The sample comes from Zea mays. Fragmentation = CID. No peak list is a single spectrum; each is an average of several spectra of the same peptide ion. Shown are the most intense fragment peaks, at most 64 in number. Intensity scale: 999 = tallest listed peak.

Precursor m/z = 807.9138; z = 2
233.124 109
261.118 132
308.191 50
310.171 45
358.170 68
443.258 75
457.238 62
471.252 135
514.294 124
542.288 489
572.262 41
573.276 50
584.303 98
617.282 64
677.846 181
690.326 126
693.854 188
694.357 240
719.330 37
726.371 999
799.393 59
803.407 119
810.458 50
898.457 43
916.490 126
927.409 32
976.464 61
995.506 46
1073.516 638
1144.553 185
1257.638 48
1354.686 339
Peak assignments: 233.124 = a2 | 261.118 = b2 | 308.191 = int. PPL | 310.171 = y2 | 358.170 = b3 | 443.258 = a4 | 457.238 = y3 | 471.252 = b4 | 514.294 = a5 | 542.288 = b5 | 572.262 = y4 | 617.282 = int. PGLSFD | 677.846 = y12++ | 719.330 = y5 | 726.371 = y13++ | 799.393 = precursor-NH3++ | 976.464 = y8 | 1073.516 = y9 | 1144.553 = y10 | 1257.638 = y11 | 1354.686 = y12
Likeliest peptide: YPPLAPGLSFDFYK - confident, 99%
Elemental formula: C81H111N15O20 | Calculated monoisotopic mass: 1613.8130 Da | Matched intensity: 78% | Bonds covered: 10 of 13